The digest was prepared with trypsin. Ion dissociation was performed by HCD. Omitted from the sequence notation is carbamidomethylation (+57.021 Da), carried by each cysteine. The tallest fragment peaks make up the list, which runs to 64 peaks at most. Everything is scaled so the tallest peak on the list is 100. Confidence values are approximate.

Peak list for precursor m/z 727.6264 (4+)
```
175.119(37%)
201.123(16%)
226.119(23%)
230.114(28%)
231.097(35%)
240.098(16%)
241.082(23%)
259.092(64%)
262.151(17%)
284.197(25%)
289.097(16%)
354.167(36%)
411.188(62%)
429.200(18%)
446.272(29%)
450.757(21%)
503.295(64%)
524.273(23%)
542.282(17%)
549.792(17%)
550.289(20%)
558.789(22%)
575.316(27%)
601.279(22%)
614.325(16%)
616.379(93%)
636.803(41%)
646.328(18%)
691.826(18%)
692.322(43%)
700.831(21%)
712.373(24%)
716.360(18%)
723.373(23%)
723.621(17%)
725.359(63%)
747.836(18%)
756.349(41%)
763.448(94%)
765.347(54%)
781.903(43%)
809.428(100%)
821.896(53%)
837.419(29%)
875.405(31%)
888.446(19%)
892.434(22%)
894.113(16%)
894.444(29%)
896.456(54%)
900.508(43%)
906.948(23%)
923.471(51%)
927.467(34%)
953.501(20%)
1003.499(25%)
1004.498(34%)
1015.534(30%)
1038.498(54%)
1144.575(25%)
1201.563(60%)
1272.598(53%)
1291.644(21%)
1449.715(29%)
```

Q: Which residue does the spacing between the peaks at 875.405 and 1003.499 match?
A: It works out to 128.094, which fits lysine (K) (residue mass 128.095).

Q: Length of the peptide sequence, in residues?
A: It contains 25 residues.

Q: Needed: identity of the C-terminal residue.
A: Arginine, symbol R.

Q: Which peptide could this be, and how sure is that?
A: KVCQGTSNKLTQLGTFEDHFLSLQR
How sure: 99%

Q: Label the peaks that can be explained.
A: 175.119 [y1+] | 503.295 [y4+] | 616.379 [y5+] | 763.448 [y6+] | 900.508 [y7+] | 450.757 [y7++] | 1015.534 [y8+] | 1144.575 [y9+] | 1291.644 [y10+] | 646.328 [y10++] | 1449.715 [y12+] | 725.359 [y12++] | 781.903 [y13++] | 896.456 [y15++] | 894.113 [y23+++] | 875.405 [b8+] | 1003.499 [b9+] | 1004.498 [b18++] | 716.360 [y12-H2O++] | 837.419 [y14-NH3++] | 429.200 [b8-H2O++] | 549.792 [b10-H2O++] | 723.373 [precursor-NH3++++] | 201.123 [int LS] | 230.114 [int TQ] | 289.097 [int CQ] | 550.289 [b10-H2O++ isotope] | 723.621 [precursor-NH3++++ isotope] | 894.444 [y23+++ isotope]

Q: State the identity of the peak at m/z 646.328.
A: The peak at m/z 646.328 comes from y10++, that is, the last 10 residues (FEDHFLSLQR), charge 2+.

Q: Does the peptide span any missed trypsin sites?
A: missed=2; after K1 and K9.